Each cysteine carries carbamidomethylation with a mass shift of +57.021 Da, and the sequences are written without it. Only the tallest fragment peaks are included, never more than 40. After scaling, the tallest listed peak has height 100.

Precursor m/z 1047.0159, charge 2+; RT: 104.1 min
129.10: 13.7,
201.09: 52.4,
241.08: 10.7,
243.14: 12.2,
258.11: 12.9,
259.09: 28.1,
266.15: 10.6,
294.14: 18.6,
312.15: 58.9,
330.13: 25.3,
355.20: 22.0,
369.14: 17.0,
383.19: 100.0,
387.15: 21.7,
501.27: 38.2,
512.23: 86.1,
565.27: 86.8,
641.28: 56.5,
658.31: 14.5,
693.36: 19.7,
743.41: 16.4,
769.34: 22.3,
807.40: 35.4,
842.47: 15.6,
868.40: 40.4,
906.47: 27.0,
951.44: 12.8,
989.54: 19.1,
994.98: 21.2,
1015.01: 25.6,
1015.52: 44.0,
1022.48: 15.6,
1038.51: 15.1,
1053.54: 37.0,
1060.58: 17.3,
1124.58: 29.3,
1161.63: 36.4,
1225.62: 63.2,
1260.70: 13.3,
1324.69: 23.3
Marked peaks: 565.27 (y5); 693.36 (y6); 807.40 (y7); 906.47 (y8); 1053.54 (y9); 1124.58 (y10); 1225.62 (y11); 1324.69 (y12); 312.15 (b3); 383.19 (b4); 512.23 (b5); 641.28 (b6); 769.34 (b7); 868.40 (b8); 129.10 (y1-H2O); 501.27 (y5-CH4SO); 743.41 (y7-CH4SO); 842.47 (y8-CH4SO); 989.54 (y9-CH4SO); 1060.58 (y10-CH4SO); 1161.63 (y11-CH4SO); 1260.70 (y12-CH4SO); 294.14 (b3-H2O); 951.44 (b9-H2O); 1022.48 (b10-H2O); 355.20 (a4); 1015.01 (prec-CH4SO 2+); 201.09 (AE internal); 241.08 (EE-H2O internal); 243.14 (NK internal); 258.11 (EQ internal); 259.09 (EE internal); 330.13 (AEE internal); 369.14 (EEQ-H2O internal); 387.15 (EEQ internal); 1015.52 (prec-CH4SO 2+ 13C)
Candidate peptides:
- [-17.0265]-QSLAEEQVTAFVNKPSM[+15.9949]SK (confident, 99%)
Modified residues: cyclisation to pyroglutamate on the N-terminus and oxidation on M17 | Chemical formula: C90H145N23O32S | Calculated monoisotopic mass: 2092.0147 Da | Explained intensity: 95% | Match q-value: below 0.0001 | Observed mass: 2092.017 Da | Stretches of unproven order: Q1-L3, P15-K19

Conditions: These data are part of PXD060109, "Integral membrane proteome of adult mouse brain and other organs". Material from Mus musculus was analysed. The sample: genotype: wild type; material: skeletal muscle; extract: integral membrane fraction (carbonate-extracted); time: adult. Cleaved with trypsin.